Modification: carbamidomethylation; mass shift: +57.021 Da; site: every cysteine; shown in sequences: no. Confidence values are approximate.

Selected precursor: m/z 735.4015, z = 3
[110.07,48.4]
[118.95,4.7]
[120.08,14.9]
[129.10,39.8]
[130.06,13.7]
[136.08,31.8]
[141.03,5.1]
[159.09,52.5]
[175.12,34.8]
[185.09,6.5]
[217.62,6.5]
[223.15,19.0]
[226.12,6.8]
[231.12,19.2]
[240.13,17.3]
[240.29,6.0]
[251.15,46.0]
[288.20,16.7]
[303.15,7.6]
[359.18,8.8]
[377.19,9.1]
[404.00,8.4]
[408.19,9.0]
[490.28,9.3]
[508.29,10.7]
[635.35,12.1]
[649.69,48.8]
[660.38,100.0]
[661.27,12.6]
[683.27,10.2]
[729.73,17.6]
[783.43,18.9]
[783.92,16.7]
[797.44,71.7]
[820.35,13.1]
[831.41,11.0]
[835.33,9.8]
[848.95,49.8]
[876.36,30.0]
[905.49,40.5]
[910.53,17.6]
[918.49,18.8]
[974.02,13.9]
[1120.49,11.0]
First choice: EKHLMYLLEHLHPFLQR
Assignment confidence: firm
Molecular formula: C103H158N28O24S; Monoisotopic mass: 2203.1724 Da; Precursor mass error: +4.6 ppm; Bonds covered: 8 of 16; Source protein: Beta-1,4-galactosyltransferase 4 (B4GALT4, O60513); Location: 134-150; Neutral mass: 2203.183 Da; Order not shown by the fragments: E1-K2, Y6-H10, P13-Q16
Assignments: 175.12 y1 | 660.38 y5 | 797.44 y6 | 910.53 y7 | 783.43 y12++ | 848.95 y13++ | 905.49 y14++ | 974.02 y15++ | 649.69 y15+++ | 508.29 b4 | 240.13 b2-H2O | 377.19 b3-H2O | 490.28 b4-H2O | 729.73 precursor-NH3+++ | 223.15 HL-CO internal | 251.15 HL internal | 408.19 LMY internal | 110.07 imm. H | 120.08 imm. F | 136.08 imm. Y

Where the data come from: The sample was taken from Homo sapiens. For digestion, trypsin was used. The peptide ions were fragmented by HCD.